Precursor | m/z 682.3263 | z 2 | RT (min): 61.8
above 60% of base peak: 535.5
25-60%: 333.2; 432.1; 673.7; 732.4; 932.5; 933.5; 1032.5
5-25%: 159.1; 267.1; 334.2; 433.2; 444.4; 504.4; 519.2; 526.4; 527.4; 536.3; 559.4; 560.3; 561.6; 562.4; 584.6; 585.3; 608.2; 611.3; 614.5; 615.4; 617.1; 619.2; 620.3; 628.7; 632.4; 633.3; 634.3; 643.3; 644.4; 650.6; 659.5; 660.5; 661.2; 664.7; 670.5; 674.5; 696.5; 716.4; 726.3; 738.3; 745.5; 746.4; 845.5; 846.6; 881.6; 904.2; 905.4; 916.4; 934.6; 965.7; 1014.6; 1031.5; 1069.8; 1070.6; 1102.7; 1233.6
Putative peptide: MYHSLLGNDWK
Confidence: confident, 99%
Other possibilities: -
Calculated monoisotopic mass: 1362.6391 Da
Precursor mass error: -0.7 ppm
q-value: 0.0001
Protein: Transcription termination factor 1 (TTF1, Q15361)
Protein positions: 630-640
Protein's organism: Homo sapiens
Residues the ladder does not order: W10-K11
Labelled peaks: 333.2 [y2] | 562.4 [y4] | 619.2 [y5] | 732.4 [y6] | 845.5 [y7] | 932.5 [y8] | 535.5 [y9^2+] | 617.1 [y10^2+] | 432.1 [b3] | 519.2 [b4] | 632.4 [b5] | 745.5 [b6] | 916.4 [b8] | 1031.5 [b9] | 526.4 [y9-H2O^2+] | 267.1 [a2] | 673.7 [p-H2O^2+] | 159.1 [Imm-W] | 433.2 [b3 13C] | 620.3 [y5 13C] | 933.5 [y8 13C]

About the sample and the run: Organism: Homo sapiens. Experimental condition: strain: HEK293 Flp-In T-REx; material: centrosome-nucleus complexes; extract: streptavidin pull-down (BioID). Digested with trypsin. These are CID spectra acquired on Orbitrap Fusion. Low-resolution MS/MS; allow 0.5 m/z on fragment masses.